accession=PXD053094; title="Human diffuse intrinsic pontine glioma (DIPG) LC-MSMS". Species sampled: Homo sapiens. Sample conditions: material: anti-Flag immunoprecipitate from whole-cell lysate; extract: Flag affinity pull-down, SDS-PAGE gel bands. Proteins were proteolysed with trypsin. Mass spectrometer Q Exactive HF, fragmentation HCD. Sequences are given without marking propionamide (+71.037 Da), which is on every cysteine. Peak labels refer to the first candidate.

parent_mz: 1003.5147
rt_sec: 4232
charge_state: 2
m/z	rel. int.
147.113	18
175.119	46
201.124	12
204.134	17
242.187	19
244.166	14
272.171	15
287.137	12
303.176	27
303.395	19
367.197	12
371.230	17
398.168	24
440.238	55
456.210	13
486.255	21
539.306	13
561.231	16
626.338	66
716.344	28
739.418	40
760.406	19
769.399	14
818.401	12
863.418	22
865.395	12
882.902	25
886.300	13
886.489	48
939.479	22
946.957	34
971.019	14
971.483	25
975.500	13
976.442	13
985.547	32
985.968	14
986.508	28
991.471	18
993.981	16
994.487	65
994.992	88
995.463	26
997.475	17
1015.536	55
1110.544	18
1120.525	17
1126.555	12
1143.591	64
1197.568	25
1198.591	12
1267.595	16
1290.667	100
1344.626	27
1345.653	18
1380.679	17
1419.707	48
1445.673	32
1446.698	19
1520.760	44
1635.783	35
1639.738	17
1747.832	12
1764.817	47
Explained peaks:
175.119: y1
201.124: internal-LS
242.187: b2
303.176: y2
371.230: b3
440.238: y3
486.255: b4
539.306: y4
626.338: y5
716.344: b6
739.418: y6
818.401: y13²⁺
863.418: b7
882.902: y14²⁺
886.489: y7
946.957: y15²⁺
991.471: b8
994.487: parent-H2O²⁺
994.992: parent-NH3²⁺
1015.536: y8
1120.525: b9
1126.555: y9-NH3
1143.591: y9
1267.595: b10
1290.667: y10
1380.679: b11
1419.707: y11
1520.760: y12
1635.783: y13
1764.817: y14
Proposed peptide: LKEDTEFQEFLSVHQR 0.90
Formula: C89H136N24O29
Theoretical neutral mass: 2004.9905 Da
Precursor mass error: +12.1 ppm
Cleavages seen: 15 of 15
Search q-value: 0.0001
Source protein: Probable RNA-binding protein 19 (RBM19, Q9Y4C8)
Organism: Homo sapiens
Measured neutral mass: 2005.015 Da
Residues the ladder does not order: none